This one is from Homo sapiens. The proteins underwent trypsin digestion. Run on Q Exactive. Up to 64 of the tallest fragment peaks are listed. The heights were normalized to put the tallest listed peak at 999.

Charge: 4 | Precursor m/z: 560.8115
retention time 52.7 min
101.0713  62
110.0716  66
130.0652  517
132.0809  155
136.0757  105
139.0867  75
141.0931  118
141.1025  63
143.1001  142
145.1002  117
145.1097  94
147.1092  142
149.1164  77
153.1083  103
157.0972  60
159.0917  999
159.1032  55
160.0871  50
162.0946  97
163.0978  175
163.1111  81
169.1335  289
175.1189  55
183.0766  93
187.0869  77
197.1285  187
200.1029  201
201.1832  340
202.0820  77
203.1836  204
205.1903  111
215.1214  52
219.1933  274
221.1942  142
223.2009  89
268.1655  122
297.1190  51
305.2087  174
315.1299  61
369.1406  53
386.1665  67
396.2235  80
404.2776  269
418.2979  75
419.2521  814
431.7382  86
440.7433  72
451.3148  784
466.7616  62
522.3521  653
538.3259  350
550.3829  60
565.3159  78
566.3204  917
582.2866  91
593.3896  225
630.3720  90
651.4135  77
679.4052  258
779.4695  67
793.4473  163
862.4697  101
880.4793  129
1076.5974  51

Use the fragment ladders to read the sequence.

Precursor m/z 560.8115, charge 4+, neutral mass 2239.217 Da.

y ions: C-terminus first, starting mass water plus a proton (19.018):
y1 451.3148: +432.2970 = K(+304.21)
y2 522.3521: +71.0373 = A
y3 593.3896: +71.0375 = A
y4 779.4695: +186.0799 = W
From the final y ion to the full peptide (MH+): 1460.75 = a gap, not read here

b ladder, starting at 1.007 for a proton, read from the N-terminus:
b1 419.2521: +418.2448 = N with the terminal +304.21
b2 566.3204: +147.0683 = F
b3 679.4052: +113.0848 = L/I
b4 793.4473: +114.0421 = N
b5 880.4793: +87.0320 = S
b7 1076.5974: +196.1181 = a gap that fits P + V (order open)

From b 1076.5974, y 779.4695 and the neutral mass: 385.16 = a gap, not read here

Reading, N- to C-terminus: [+304.2054]-NFLNS<196.1181><385.16>WAAK[+304.2054] (unresolved stretches are given as masses). L stands for leucine or isoleucine, which have the same mass.

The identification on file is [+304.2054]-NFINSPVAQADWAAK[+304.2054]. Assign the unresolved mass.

PV accounts for the 196.1181 gap (calc. 196.121).
AQAD accounts for the 385.16 gap (calc. 385.160).
Whole peptide: calculated 2239.221 Da, measured 2239.217.

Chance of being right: 99%
Fragment ions:
451.31 y1
522.35 y2
593.39 y3
779.47 y4
419.25 b1
566.32 b2
679.41 b3
793.45 b4
880.48 b5
1076.60 b7
862.47 b5-H2O
538.33 a2
651.41 a3
169.13 internal PV-CO
197.13 internal PV
200.10 internal AQ
202.08 internal NS
268.17 internal PVA
315.13 internal QAD
386.17 internal AQAD
396.22 internal PVAQ
582.29 internal PVAQAD
101.07 imm. Q
159.09 imm. W
305.21 intact tag